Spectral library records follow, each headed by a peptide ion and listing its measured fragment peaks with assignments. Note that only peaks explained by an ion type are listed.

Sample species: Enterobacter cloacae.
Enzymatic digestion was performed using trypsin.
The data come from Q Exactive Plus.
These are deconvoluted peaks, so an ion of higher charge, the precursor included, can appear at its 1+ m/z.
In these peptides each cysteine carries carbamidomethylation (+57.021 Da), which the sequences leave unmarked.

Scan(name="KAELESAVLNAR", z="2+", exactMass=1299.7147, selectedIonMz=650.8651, m_z=[1172.632,1101.595,1083.583,972.550,859.466,828.445,730.424,729.382,643.393,641.864,572.359,571.311,473.286,442.268,414.273,360.201,329.183,312.157,311.173,246.157,201.088,200.140,183.114,182.130,175.120,102.056,101.108], I=[94,83,10,81,100,6,96,5,28,11,18,11,18,15,7,7,22,6,15,5,5,23,8,5,23,6,15], assignment=["y11","y10","y10-H2O","y9","y8","b8","y7","b7","y6","precursor-H2O 2+","y5","b5","y4","b4","a4","y3","b3","b3-NH3","b3-H2O","y2","int AE","b2","b2-NH3","b2-H2O","y1","imm. E","a1"])
Estimated confidence: very high, 99%

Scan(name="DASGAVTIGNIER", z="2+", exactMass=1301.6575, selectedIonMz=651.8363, m_z=[1116.607,1029.571,972.545,901.512,802.443,701.396,588.311,584.269,531.291,501.232,483.220,402.163,384.151,374.168,331.126,313.115,304.163,287.137,274.104,256.093,216.098,215.139,201.124,187.072,175.120,173.129,159.077,145.061,102.056], I=[9,19,17,53,100,27,46,4,7,4,4,24,8,5,7,12,3,4,4,3,12,3,6,15,15,4,13,3,3], assignment=["y11","y10","y9","y8","y7","y6","y5","b7-H2O","y4","b6","b6-H2O","b5","b5-H2O","a5","b4","b4-H2O","y2","y2-NH3","b3","b3-H2O","int ASG","int TI","int VT","b2","y1","int VT-CO","a2","int SG","imm. E"])
Estimated confidence: very high, 99%

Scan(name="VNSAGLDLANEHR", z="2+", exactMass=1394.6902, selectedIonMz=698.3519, m_z=[1182.578,1095.545,1067.505,1024.518,967.488,854.409,739.384,626.301,582.785,555.266,441.220,354.178,312.178,301.151,283.140,216.098,214.118,202.083,197.092,175.120,171.113,158.093,110.072], I=[47,34,8,100,29,88,47,40,9,19,5,13,21,18,18,19,37,11,10,35,4,11,17], assignment=["y11","y10","b11-NH3","y9","y8","y7","y6","y5","y11-H2O 2+","y4","y3","b4-H2O","y2","b3","b3-H2O","int SAG","b2","int NS","b2-NH3","y1","int GL","y1-NH3","imm. H"])
Estimated confidence: very high, 99%

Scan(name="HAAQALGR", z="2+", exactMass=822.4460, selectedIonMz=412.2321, m_z=[823.453,686.396,615.359,544.322,479.234,416.262,403.226,345.224,342.177,280.140,271.141,262.130,215.114,209.104,200.104,181.109,175.119,158.093,112.087,110.072,101.071,86.097,84.045], I=[65,56,60,10,3,5,4,2,3,3,5,8,3,45,2,29,12,4,4,100,3,19,3], assignment=["precursor","y7","y6","y5","b5","y4","precursor-H2O 2+","y3","int AAQA","b3","int AAQ","b3-H2O","y2-NH3","b2","int AQ","a2","y1","y1-NH3","imm. R-NH3","imm. H","imm. Q","imm. L/I","imm. Q-NH3"])
Estimated confidence: very high, 99%